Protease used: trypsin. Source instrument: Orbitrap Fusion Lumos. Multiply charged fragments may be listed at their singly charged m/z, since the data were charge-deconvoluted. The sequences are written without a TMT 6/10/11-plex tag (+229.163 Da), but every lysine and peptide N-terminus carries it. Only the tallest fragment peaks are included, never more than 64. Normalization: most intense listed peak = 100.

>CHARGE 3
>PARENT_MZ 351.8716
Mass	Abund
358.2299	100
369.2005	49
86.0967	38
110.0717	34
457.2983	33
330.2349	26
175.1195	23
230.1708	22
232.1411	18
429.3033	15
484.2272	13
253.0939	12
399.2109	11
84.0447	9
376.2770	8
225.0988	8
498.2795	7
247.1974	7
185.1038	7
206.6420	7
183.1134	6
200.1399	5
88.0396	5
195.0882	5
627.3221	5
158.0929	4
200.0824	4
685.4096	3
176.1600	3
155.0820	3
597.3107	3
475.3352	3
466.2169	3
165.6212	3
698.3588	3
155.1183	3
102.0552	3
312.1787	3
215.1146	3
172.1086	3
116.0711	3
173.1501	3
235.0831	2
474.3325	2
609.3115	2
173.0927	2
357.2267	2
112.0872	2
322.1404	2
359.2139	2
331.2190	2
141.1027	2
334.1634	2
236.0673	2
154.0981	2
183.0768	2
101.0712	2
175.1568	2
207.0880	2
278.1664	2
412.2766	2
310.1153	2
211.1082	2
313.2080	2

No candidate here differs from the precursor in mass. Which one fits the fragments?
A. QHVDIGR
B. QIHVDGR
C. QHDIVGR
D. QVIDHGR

Option D: QVIDHGR. b and y ion matches: 3 for A, 3 for B, 3 for C and 9 for D.

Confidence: confident
Ion assignments:
84.0447 imm Q-17
86.0967 imm L/I
88.0396 imm D
101.0712 imm Q
110.0717 imm H
112.0872 imm R-17
158.0929 y1-17
175.1195 y1
185.1038 y3^2
195.0882 internal HG
215.1146 y2-17
225.0988 internal DH-28
230.1708 whole tag
232.1411 y2
253.0939 internal DH
310.1153 internal DHG
330.2349 a1
358.2299 b1
369.2005 y3
429.3033 a2
457.2983 b2
466.2169 y4-18
484.2272 y4
597.3107 y5
685.4096 b4